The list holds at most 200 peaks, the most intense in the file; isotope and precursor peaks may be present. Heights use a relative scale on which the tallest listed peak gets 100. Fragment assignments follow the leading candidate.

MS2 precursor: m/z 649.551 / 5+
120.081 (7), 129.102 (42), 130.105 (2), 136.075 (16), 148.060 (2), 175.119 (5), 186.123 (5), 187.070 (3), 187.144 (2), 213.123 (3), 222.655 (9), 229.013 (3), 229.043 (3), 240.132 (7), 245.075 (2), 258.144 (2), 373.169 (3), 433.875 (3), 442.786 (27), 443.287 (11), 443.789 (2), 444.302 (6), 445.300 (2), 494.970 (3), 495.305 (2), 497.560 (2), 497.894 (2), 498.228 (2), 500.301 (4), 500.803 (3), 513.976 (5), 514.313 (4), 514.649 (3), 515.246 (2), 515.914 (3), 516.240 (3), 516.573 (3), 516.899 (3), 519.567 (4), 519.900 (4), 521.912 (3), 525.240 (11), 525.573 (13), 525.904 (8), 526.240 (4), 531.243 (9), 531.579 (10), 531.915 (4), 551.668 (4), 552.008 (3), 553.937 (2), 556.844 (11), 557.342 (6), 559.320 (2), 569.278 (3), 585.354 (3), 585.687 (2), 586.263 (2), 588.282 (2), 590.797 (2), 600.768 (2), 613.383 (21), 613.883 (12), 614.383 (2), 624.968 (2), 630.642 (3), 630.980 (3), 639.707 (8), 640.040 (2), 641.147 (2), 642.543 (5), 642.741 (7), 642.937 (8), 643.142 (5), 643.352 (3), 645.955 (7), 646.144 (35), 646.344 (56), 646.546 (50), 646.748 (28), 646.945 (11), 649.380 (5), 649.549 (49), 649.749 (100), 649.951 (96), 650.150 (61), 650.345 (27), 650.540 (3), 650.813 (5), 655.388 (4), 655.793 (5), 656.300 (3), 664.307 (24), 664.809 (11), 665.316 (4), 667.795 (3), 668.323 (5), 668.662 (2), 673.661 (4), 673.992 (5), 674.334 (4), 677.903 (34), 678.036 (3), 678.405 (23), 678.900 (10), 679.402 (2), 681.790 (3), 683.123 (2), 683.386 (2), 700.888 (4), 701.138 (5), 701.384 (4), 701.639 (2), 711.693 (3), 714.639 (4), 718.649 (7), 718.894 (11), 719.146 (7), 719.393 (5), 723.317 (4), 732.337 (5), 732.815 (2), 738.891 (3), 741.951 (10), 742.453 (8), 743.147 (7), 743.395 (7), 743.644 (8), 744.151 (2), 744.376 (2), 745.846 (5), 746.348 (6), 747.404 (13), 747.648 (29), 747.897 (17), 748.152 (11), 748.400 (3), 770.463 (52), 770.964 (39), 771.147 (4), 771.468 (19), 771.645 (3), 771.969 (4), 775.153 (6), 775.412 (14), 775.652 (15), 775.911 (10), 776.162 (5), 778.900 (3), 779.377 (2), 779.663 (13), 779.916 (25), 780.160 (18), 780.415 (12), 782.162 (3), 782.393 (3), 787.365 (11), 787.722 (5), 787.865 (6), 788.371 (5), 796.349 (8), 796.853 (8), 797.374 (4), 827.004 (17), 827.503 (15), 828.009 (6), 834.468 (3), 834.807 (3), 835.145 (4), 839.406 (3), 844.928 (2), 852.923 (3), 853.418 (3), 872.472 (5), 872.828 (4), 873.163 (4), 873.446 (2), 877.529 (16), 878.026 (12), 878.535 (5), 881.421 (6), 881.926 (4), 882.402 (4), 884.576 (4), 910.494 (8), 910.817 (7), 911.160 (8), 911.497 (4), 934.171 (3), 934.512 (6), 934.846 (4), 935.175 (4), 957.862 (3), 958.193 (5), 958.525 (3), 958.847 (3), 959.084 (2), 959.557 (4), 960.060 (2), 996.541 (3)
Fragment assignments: 136.08 [immonium Y] | 175.12 [y(1)] | 186.12 [GK internal] | 187.07 [DA internal] | 222.66 [y(3)++] | 240.13 [b(2)-H2O] | 245.08 [ED internal] | 258.14 [b(2)] | 373.17 [b(3)] | 442.79 [y(7)++] | 443.29 [y(7)++ 13C] | 443.79 [y(7)++ 13C2] | 444.30 [y(3)] | 494.97 [y(12)+++] | 495.31 [y(12)+++ 13C] | 497.56 [b(13)+++] | 497.89 [b(13)+++ 13C] | 498.23 [b(13)+++ 13C2] | 500.30 [y(8)++] | 500.80 [y(8)++ 13C] | 513.98 [y(13)+++] | 514.31 [y(13)+++ 13C] | 514.65 [y(13)+++ 13C2] | 515.25 [b(5)] | 531.24 [b(14)+++] | 531.58 [b(14)+++ 13C] | 531.92 [b(14)+++ 13C2] | 551.67 [y(14)+++] | 556.84 [y(9)++] | 557.34 [y(9)++ 13C] | 585.35 [y(15)+++] | 585.69 [y(15)+++ 13C] | 613.38 [y(10)++] | 613.88 [y(10)++ 13C] | 614.38 [y(10)++ 13C2] | 630.64 [b(17)+++] | 630.98 [b(17)+++ 13C] | 639.71 [y(16)+++] | 640.04 [y(16)+++ 13C] | 645.96 [precursor-H2O^5] | 646.14 [precursor-NH3^5] | 646.34 [precursor-NH3^5 13C] | 646.55 [precursor-NH3^5 13C2] | 646.75 [precursor-NH3^5 13C3] | 649.55 [precursor^5] | 649.75 [precursor^5 13C] | 649.95 [precursor^5 13C2] | 650.15 [precursor^5 13C3] | 655.39 [y(5)-NH3] | 655.79 [b(12)-NH3++] | 656.30 [b(12)-NH3++ 13C] | 664.31 [b(12)++] | 664.81 [b(12)++ 13C] | 665.32 [b(12)++ 13C2] | 673.66 [b(18)+++] | 673.99 [b(18)+++ 13C] | 677.90 [y(11)++] | 678.41 [y(11)++ 13C] | 741.95 [y(12)++] | 742.45 [y(12)++ 13C] | 745.85 [b(13)++] | 746.35 [b(13)++ 13C] | 770.46 [y(13)++] | 770.96 [y(13)++ 13C] | 771.47 [y(13)++ 13C2] | 771.97 [y(13)++ 13C3] | 787.37 [b(14)-H2O++] | 787.87 [b(14)-H2O++ 13C] | 788.37 [b(14)-H2O++ 13C2] | 827.00 [y(14)++] | 827.50 [y(14)++ 13C] | 828.01 [y(14)++ 13C2] | 834.47 [y(21)+++] | 834.81 [y(21)+++ 13C] | 835.15 [y(21)+++ 13C2] | 872.47 [y(22)+++] | 877.53 [y(15)++] | 878.03 [y(15)++ 13C] | 878.54 [y(15)++ 13C2] | 881.42 [b(16)++] | 881.93 [b(16)++ 13C] | 884.58 [y(7)] | 910.49 [y(23)+++] | 934.17 [y(24)+++] | 934.51 [y(24)+++ 13C] | 934.85 [y(24)+++ 13C2] | 935.18 [y(24)+++ 13C3] | 957.86 [y(25)+++] | 958.19 [y(25)+++ 13C] | 958.53 [y(25)+++ 13C2]
Suggested sequence: KEDAANNYARGHYTIGKEIIDLVLDRIR
Match confidence: 0.99
Elemental formula: C142H231N43O44
Explained intensity: 64%
Cleavages seen: 18 of 27
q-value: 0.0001
Precursor neutral mass: 3242.719 Da
Residues the ladder does not order: K1-E2, Y8-H12, L22-D25, R26-I27

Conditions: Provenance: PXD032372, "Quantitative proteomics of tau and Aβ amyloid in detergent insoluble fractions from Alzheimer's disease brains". Sampled organism(s): Homo sapiens. Conditions of this sample: material: frontal cortex; clinical group: Alzheimer's disease. Protease for the digest: Lys-N. Acquisition details: instrument Orbitrap Eclipse, fragmentation HCD.